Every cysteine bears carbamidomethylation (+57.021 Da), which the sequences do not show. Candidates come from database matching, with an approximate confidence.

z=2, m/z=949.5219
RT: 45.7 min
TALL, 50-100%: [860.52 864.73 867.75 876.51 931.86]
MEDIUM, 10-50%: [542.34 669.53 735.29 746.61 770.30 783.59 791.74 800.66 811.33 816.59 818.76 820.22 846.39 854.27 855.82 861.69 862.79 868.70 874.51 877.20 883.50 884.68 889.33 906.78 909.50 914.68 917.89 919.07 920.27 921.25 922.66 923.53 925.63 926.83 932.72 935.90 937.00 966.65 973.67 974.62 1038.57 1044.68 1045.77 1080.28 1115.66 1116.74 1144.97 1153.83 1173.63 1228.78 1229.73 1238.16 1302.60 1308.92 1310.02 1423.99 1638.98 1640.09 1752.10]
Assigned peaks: 864.73 -> y_16²⁺, 876.51 -> b_17²⁺, 860.52 -> y_7, 1115.66 -> y_10, 820.22 -> b_16²⁺, 1044.68 -> y_9, 1638.98 -> b_16, 973.67 -> y_8, 1308.92 -> b_13, 1038.57 -> b_11, 1228.78 -> y_11, 1310.02 -> b_13 iso1, 783.59 -> b_8, 746.61 -> y_6, 1116.74 -> y_10 iso1, 925.63 -> b_10, 1752.10 -> b_17, 974.62 -> y_8 iso1, 861.69 -> y_7 iso1, 1045.77 -> y_9 iso1, 1423.99 -> b_14, 1640.09 -> b_16 iso1, 1229.73 -> y_11 iso1
Candidates:
1. GIPLTTSIAALNRDTNLQ (high, 99%)
Elemental formula: C81H140N24O28
Mass error: +1.2 ppm
Backbone bonds with an ion: 11 of 17
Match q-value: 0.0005
Source protein: Succinate dehydrogenase iron-sulfur subunit (sdhB, P08066)
Specificity: one end was not made by the enzyme
Order not fixed by the main ion series: G1-I2, P3-S7, T15-N16

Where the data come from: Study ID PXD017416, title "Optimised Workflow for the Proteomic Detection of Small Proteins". Taxonomy: Bacillus subtilis subsp. subtilis str. 168. The protease used was trypsin. Peptide fragmentation: CID. Fragment tolerance: 0.5 m/z.